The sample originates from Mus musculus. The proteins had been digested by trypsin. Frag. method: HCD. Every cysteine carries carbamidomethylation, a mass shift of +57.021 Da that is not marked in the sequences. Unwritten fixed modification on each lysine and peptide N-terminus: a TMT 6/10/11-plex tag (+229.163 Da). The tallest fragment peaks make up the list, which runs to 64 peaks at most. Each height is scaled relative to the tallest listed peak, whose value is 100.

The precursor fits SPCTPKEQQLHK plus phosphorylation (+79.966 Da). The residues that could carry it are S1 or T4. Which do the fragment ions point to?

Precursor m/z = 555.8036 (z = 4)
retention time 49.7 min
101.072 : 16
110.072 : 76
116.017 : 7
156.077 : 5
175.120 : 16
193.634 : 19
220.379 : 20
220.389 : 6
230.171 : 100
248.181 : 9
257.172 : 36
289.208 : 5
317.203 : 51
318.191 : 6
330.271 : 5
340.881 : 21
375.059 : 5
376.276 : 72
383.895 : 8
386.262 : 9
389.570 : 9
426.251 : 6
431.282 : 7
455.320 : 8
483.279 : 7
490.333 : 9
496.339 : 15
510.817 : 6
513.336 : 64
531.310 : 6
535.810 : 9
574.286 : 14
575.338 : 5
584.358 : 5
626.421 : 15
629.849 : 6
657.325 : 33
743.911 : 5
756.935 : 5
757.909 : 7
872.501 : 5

ion(s): b1 at 317.203 and b3 at 574.286 | fits: T4 | does not fit: S1. It is on T4, making the peptide SPCT(ph)PKEQQLHK.

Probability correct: 0.99
Explained peaks: imm. Q at 101.072; imm. H at 110.072; cleaved tag at 230.171; y2++ at 257.172; a1 at 289.208; b1 at 317.203; y1 at 376.276; a2 at 386.262; int PK at 455.320; y2 at 513.336; parent-H3PO4++++ at 531.310; b3 at 574.286; int PKE at 584.358; y3 at 626.421; b4-H3PO4 at 657.325